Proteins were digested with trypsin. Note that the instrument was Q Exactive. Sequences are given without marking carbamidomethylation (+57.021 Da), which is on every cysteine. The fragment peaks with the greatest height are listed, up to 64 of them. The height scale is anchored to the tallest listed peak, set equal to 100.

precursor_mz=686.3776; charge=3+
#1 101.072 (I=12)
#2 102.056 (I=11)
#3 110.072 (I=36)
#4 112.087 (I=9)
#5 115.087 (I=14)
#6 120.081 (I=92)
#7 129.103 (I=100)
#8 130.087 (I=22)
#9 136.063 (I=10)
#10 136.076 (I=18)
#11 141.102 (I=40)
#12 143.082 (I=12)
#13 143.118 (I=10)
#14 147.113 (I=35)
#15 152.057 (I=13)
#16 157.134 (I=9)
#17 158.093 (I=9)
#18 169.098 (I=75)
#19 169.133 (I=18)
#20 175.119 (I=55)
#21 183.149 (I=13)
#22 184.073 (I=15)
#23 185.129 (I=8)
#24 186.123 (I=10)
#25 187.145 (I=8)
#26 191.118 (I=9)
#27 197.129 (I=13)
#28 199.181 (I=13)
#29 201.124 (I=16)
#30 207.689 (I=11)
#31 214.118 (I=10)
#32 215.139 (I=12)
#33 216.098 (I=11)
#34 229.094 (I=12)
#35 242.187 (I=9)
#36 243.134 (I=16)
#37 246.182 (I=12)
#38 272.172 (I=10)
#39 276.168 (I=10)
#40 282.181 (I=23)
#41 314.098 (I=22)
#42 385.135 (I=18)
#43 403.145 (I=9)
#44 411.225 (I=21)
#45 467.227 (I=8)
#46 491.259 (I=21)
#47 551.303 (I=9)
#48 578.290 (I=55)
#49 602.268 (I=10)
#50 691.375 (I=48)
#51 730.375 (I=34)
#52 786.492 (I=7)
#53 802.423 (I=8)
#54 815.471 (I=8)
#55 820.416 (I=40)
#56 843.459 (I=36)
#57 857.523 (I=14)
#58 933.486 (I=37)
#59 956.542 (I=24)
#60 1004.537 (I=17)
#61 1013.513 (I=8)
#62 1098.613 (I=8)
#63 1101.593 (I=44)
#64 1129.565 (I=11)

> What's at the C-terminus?
R (arginine).

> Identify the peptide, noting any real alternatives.
1) KISQASDIIPALEISSQTR: high

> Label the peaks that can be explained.
101.072 (imm(Q)), 102.056 (imm(E)), 112.087 (imm(R-17)), 158.093 (y1-17), 175.119 (y1), 242.187 (b2), 276.168 (y2), 282.181 (int(IPA)), 411.225 (int(PALE)), 491.259 (y4), 551.303 (y10^2), 578.290 (y5), 691.375 (y6), 730.375 (b7), 820.416 (y7), 843.459 (b8), 956.542 (b9), 1004.537 (y9), 1101.593 (y10)

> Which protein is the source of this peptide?
Heat shock protein 60 (hsp60, Q1K566), residues 249 to 267.

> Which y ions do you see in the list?
y1, y2, y4, y5, y6, y7, y9 and y10.

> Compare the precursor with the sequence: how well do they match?
Calculated m/z: 686.3794; error: -2.7 ppm.

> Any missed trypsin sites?
Number missed: 1, directly after K1.